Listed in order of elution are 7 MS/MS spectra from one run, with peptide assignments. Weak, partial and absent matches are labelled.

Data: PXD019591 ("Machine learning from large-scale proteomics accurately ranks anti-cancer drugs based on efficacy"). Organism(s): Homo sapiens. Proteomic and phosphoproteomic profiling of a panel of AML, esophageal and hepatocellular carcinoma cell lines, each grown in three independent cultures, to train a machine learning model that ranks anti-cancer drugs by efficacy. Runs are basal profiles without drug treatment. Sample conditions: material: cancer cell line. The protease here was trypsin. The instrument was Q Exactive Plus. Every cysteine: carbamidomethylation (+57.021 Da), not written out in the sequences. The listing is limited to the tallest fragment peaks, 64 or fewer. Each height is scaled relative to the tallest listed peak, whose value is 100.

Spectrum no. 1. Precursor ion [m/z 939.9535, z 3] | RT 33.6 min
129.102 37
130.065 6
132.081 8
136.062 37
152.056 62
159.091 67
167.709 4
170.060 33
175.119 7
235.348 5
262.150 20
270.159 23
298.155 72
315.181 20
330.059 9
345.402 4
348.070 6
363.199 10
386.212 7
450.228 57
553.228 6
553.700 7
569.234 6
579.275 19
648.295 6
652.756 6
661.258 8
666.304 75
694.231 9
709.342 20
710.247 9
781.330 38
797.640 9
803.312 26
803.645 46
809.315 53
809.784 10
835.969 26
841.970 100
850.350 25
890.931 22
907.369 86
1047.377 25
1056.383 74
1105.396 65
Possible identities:
* WKAEGHS[Phospho]DDES[Phospho]DS[Phospho]EGS[Phospho]DSESTSR (90%)
PTMs: phosphorylation on S7, phosphorylation on S11, phosphorylation on S13 and phosphorylation on S16; Formula: C97H148N30O60P4; Monoisotopic mass: 2816.8403 Da; Explained intensity: 43%; From protein: Serine/threonine-protein kinase 26 (STK26, Q9P289); Position in protein: 294-316; Neutral mass: 2816.839 Da; Order not shown by the fragments: W1-K2, A3-H6, S7-D9, E10-S16
Ion assignments:
- 159.091: imm W
- 175.119: y(1)
- 262.150: y(2)
- 298.155: b(2)-NH3
- 315.181: b(2)
- 363.199: y(3)
- 450.228: y(4)
- 553.700: b(9)++
- 569.234: b(10)-H3PO4++
- 579.275: y(5)
- 648.295: y(6)-H2O
- 666.304: y(6)
- 709.342: b(6)
- 710.247: b(12)-H3PO4++
- 781.330: y(7)
- 850.350: y(8)-H3PO4
- 907.369: y(9)-H3PO4

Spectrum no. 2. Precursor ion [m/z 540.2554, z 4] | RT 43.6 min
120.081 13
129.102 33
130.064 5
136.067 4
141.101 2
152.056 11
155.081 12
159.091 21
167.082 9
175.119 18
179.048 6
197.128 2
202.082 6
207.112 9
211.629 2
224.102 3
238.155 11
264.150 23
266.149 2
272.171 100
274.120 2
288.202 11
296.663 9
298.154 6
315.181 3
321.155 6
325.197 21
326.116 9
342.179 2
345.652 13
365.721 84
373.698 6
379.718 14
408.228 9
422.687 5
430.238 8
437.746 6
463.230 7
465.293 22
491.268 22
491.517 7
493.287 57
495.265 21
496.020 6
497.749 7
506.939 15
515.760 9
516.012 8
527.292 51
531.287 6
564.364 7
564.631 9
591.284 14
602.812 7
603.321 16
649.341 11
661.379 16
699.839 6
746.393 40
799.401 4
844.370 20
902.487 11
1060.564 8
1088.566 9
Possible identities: unidentified
Neutral mass: 2156.992 Da

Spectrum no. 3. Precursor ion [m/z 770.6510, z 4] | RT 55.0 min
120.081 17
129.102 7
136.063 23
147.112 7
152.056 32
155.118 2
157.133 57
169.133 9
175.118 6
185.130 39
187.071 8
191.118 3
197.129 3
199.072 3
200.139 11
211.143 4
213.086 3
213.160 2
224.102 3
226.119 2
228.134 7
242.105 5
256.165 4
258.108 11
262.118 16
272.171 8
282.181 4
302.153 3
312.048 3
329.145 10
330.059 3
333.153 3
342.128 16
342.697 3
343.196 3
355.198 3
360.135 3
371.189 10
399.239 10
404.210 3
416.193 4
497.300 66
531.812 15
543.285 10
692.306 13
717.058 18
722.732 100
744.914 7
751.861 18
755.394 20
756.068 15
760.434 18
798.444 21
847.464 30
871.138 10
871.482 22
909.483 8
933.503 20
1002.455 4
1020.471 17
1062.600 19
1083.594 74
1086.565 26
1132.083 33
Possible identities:
* AIADAFNLPSSHLRPITDS[Phospho]PVLGAQRPR (90%)
PTMs: phosphorylation on S19; Formula: C132H216N41O42P; Monoisotopic mass: 3078.5764 Da; Explained intensity: 37%; From protein: Methionine adenosyltransferase 2 subunit beta (MAT2B, Q9NZL9); Position in protein: 264-291; Neutral mass: 3078.575 Da; Peptide ends: one end was not made by the enzyme; Order not shown by the fragments: A1-I2, A5-L8, P9-S19, P20-V21, G23-R26
Ion assignments:
- 120.081: imm F
- 157.133: a(2)
- 175.118: y(1)
- 185.130: b(2)
- 256.165: b(3)
- 258.108: int. ADA
- 272.171: y(2)
- 333.153: int. AFN
- 342.697: y(6)++
- 343.196: a(4)
- 371.189: b(4)
- 399.239: y(7)++
- 497.300: y(9)++
- 531.812: y(10)-H3PO4++
- 744.914: y(14)-H3PO4++
- 755.394: y(20)+++
- 1083.594: y(20)-H3PO4++

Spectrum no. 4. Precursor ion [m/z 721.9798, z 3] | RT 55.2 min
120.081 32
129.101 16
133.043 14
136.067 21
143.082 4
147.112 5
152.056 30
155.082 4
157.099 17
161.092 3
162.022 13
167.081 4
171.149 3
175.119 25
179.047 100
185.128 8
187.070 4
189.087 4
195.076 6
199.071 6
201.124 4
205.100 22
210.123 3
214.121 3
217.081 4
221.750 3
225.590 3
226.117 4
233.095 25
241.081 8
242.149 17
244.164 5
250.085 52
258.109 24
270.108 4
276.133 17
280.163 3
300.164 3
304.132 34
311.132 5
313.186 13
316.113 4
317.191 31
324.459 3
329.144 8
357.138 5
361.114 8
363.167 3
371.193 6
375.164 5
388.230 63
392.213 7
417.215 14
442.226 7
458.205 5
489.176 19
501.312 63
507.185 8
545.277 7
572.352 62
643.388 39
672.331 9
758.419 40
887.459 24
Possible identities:
* TMALQYGSES[Phospho]EEDAALAAAR (50%)
* TMALQYGS[Phospho]ESEEDAALAAAR (35%)
* TMALQY[Phospho]GSESEEDAALAAAR (15%)
Same sequence; the site is what is uncertain.
From protein: Protein polybromo-1 (PBRM1, Q86U86); Position in protein: 346-365; Neutral mass: 2162.918 Da
Ion assignments (best match):
- 143.082: int. AA
- 175.119: y(1)
- 185.128: int. AL
- 187.070: int. DA
- 189.087: int. SE-CO
- 199.071: int. SE-H2O
- 205.100: a(2)
- 214.121: int. AAA
- 217.081: int. SE
- 233.095: b(2)
- 242.149: int. LQ
- 258.109: int. DAA
- 276.133: a(3)
- 300.164: y(3)-NH3
- 304.132: b(3)
- 313.186: int. ALQ
- 316.113: int. EDA
- 317.191: y(3)
- 371.193: y(8)-NH3++
- 388.230: y(4)
- 417.215: b(4)
- 501.312: y(5)
- 545.277: b(5)
- 572.352: y(6)
- 643.388: y(7)
- 758.419: y(8)
- 887.459: y(9)

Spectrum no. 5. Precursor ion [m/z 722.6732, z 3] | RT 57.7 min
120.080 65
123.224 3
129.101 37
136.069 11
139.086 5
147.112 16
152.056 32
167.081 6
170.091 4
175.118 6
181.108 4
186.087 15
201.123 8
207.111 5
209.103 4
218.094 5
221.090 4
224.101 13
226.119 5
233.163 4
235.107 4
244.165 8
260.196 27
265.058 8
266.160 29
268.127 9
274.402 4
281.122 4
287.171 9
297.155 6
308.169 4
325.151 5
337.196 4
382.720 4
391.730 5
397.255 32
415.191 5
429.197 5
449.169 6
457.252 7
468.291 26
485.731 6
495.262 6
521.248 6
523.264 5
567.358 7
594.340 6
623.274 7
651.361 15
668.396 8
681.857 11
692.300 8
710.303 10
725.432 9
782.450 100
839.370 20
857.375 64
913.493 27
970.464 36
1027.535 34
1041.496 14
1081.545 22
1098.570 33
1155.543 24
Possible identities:
* S[Phospho]PTGPSNSFLANMGGTVAHKI (98%)
PTMs: phosphorylation on S1; Formula: C90H145N26O32PS; Monoisotopic mass: 2164.9977 Da; Explained intensity: 70%; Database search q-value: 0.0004; From protein: Splicing factor 45 (RBM17, Q96I25); Position in protein: 222-242; Neutral mass: 2164.998 Da; Peptide ends: one end was not made by the enzyme; Order not shown by the fragments: S1-P2, T3-L10, G15-T16, K20-I21
Ion assignments:
- 120.080: imm F
- 167.081: b(2)-H3PO4
- 181.108: int. AH-CO
- 186.087: int. AN
- 201.123: int. TV
- 207.111: int. SF-CO
- 209.103: int. AH
- 235.107: int. SF
- 260.196: y(2)
- 265.058: b(2)
- 266.160: int. HK
- 268.127: b(3)-H3PO4
- 308.169: int. VAH
- 325.151: b(4)-H3PO4
- 337.196: int. AHK
- 382.720: y(8)-H2O++
- 391.730: y(8)++
- 397.255: y(3)
- 457.252: y(9)++
- 468.291: y(4)
- 567.358: y(5)
- 623.274: b(7)-H3PO4
- 710.303: b(8)-H3PO4
- 725.432: y(7)
- 782.450: y(8)
- 857.375: b(9)-H3PO4
- 913.493: y(9)
- 970.464: b(10)-H3PO4
- 1027.535: y(10)
- 1041.496: b(11)-H3PO4
- 1081.545: y(11)-NH3
- 1098.570: y(11)
- 1155.543: b(12)-H3PO4

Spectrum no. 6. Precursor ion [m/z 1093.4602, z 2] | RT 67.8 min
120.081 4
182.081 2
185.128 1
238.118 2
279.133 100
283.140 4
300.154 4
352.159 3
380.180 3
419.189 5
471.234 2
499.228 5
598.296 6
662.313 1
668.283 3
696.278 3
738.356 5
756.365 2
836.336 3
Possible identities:
* LADFGSASM[Oxidation]AS[Phospho]PANSFVGTPY (65%)
* LADFGSASM[Oxidation]ASPANS[Phospho]FVGTPY (15%)
* LADFGSAS[Phospho]M[Oxidation]ASPANSFVGTPY (5%)
* something else (15%)
Same sequence; the site is what is uncertain.
Neutral mass: 2184.906 Da
Ion assignments (best match):
- 120.081: imm F
- 182.081: y(1)
- 185.128: b(2)
- 279.133: y(2)
- 283.140: int. PAN
- 300.154: b(3)
- 380.180: y(3)
- 419.189: y(4)-H2O
- 662.313: b(7)

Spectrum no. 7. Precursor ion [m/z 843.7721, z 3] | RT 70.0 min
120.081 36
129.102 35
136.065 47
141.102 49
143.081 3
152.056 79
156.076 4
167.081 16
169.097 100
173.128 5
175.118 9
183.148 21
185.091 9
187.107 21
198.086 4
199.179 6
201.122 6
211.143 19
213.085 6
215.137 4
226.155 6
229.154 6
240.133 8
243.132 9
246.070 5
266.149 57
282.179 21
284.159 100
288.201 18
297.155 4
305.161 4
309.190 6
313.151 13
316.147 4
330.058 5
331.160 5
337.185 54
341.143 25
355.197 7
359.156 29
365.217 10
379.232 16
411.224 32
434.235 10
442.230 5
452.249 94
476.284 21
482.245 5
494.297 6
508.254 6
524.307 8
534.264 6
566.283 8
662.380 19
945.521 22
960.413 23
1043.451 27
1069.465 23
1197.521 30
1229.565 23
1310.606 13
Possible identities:
* KPS[Phospho]PAQAAETPALELPLPSVPAPAP (85%)
* something else (15%)
PTMs: phosphorylation on S3; Formula: C112H182N27O37P; Monoisotopic mass: 2528.2928 Da; Explained intensity: 48%; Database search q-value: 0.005; From protein: Negative elongation factor B (NELFB, Q8WX92); Position in protein: 555-579; Neutral mass: 2528.294 Da; Peptide ends: one end was not made by the enzyme; Order not shown by the fragments: K1-P2, S3-E9, T10-A12, L13-V20, A24-P25
Ion assignments:
- 169.097: y(2)-H2O
- 187.107: y(2)
- 226.155: b(2)
- 240.133: int. APA
- 266.149: y(3)-H2O
- 282.179: int. PAL
- 284.159: y(3)
- 297.155: int. PAQ
- 337.185: y(4)-H2O
- 355.197: y(4)
- 365.217: int. VPAP
- 411.224: int. PALE
- 452.249: y(5)
- 482.245: b(10)-H3PO4++
- 494.297: int. PLPSV
- 524.307: int. PALEL
- 566.283: b(12)-H3PO4++
- 960.413: b(9)
- 1043.451: b(10)-H2O
- 1229.565: b(12)